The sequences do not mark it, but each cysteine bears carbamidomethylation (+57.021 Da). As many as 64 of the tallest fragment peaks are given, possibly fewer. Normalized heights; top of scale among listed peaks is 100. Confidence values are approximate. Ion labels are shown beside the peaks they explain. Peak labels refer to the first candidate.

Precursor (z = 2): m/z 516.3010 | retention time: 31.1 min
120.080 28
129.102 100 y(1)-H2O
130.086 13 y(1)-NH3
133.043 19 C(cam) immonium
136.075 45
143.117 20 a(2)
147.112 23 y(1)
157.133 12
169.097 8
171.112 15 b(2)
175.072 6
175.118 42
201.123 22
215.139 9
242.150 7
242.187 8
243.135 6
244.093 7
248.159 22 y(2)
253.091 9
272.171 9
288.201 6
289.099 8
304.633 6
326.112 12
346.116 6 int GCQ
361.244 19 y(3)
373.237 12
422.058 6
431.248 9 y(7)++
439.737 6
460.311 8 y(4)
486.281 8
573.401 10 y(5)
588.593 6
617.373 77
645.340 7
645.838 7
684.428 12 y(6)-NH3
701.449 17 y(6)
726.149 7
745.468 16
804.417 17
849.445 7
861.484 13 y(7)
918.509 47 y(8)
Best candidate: LGCQIVLTK
Est. probability: 99%
Modified residues: only the fixed ones
Formula: C45H82N12O13S
Monoisotopic mass: 1030.5845 Da
Precursor mass error: +2.9 ppm
Bond coverage: 8 of 8
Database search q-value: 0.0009
Organism: Caenorhabditis elegans
Measured neutral mass: 1030.587 Da
Residues the ladder does not order: none

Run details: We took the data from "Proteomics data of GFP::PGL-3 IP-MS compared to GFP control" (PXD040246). The sample was taken from Caenorhabditis elegans. The sample: material: embryos; treatment: heat stress (26 °C); extract: GFP-Trap immunoprecipitation. Peptides were produced with trypsin as the protease. For these measurements the instrument was Orbitrap Exploris 480 and fragmentation was done by HCD.